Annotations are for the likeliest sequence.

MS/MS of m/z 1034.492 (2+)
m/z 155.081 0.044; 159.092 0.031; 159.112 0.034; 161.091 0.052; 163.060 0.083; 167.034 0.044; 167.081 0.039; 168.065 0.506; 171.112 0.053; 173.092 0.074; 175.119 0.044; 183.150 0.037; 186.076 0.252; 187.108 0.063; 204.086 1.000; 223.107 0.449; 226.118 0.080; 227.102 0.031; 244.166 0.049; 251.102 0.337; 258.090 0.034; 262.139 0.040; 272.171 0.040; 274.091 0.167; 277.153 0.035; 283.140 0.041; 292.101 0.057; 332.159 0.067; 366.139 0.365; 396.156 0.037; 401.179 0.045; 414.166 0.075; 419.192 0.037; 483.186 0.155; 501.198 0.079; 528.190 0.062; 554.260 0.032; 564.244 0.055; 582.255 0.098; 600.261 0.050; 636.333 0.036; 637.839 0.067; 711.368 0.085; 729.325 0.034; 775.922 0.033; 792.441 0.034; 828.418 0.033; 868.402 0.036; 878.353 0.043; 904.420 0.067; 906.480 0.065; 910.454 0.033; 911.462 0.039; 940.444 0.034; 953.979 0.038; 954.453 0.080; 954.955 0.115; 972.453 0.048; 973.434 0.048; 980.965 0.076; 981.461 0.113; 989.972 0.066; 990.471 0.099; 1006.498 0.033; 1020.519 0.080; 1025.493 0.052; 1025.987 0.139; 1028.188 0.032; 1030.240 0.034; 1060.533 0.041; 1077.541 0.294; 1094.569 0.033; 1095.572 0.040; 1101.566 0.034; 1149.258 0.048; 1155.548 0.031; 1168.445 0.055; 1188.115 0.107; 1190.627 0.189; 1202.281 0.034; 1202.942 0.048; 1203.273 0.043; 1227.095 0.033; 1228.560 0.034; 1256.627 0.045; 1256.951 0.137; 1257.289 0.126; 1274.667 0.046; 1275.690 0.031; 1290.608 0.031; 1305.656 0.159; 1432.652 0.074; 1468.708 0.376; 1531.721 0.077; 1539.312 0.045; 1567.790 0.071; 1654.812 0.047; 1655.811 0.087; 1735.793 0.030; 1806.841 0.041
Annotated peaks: 161.09 = y2, 262.14 = y3, 636.33 = y7, 792.44 = y8, 906.48 = y9, 1020.52 = y10, 1077.54 = y11, 1190.63 = y12, 1305.66 = y13, 1468.71 = y14, 1567.79 = y15, 1654.81 = y16, 251.10 = b2, 414.17 = b3, 501.20 = b4, 600.26 = b5, 878.35 = b7, 1432.65 = b12, 1531.72 = b13, 1735.79 = b15, 868.40 = b15^2, 1806.84 = b16, 954.45 = b17^2, 989.97 = b18^2, 1060.53 = y11-NH3, 396.16 = b3-H2O, 483.19 = b4-H2O, 582.26 = b5-H2O, 973.43 = b8-H2O, 980.97 = b18-H2O^2, 981.46 = b18-NH3^2, 223.11 = a2, 1025.49 = precursor-H2O^2, 1025.99 = precursor-NH3^2, 155.08 = int(AT-H2O), 159.11 = int(SV-CO), 171.11 = int(LG), 173.09 = int(AT), 187.11 = int(SV), 954.96 = b17^2 isotope, 990.47 = b18^2 isotope, 1655.81 = y16 isotope
First choice: SYYSVYDLGNNRVGFATAA - 0.99
Share of listed intensity explained: 46%
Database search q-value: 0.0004
Measured neutral mass: 2066.969 Da
Order not shown by the fragments: S1-Y2, G14-F15

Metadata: Digestion was done with trypsin. Frag. method: HCD.